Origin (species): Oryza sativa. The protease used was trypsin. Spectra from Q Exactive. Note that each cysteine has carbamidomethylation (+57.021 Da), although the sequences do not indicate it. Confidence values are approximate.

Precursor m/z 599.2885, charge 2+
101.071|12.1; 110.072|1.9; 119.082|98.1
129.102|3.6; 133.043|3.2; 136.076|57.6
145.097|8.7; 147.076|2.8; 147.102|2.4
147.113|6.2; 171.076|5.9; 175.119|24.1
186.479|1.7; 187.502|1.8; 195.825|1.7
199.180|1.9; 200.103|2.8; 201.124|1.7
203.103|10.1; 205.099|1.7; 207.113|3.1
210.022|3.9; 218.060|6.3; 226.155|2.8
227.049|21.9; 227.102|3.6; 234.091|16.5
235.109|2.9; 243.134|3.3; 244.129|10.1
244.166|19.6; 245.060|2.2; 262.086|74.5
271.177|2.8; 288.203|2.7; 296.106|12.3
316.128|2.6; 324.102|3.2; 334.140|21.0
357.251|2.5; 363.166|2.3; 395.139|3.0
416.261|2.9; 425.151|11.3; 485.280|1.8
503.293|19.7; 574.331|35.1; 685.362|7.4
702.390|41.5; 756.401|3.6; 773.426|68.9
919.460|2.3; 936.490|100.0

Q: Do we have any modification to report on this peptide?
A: No reportable modification.

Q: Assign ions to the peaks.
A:
- 936.490: y8
- 262.086: b2
- 773.426: y7
- 136.076: Y immonium
- 702.390: y6
- 574.331: y5
- 175.119: y1
- 503.293: y4
- 234.091: a2
- 296.106: internal CY-CO
- 101.071: Q immonium
- 425.151: b3
- 685.362: y6-NH3
- 756.401: y7-NH3
- 133.043: C(cam) immonium
- 324.102: internal CY
- 207.113: internal YA-CO
- 395.139: internal CYA
- 235.109: internal YA
- 416.261: y3
- 271.177: y2-NH3
- 200.103: internal AQ
- 288.203: y2
- 363.166: internal YAQ
- 919.460: y8-NH3
- 485.280: y4-H2O

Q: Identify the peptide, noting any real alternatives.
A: TCYAQASQIR [very high]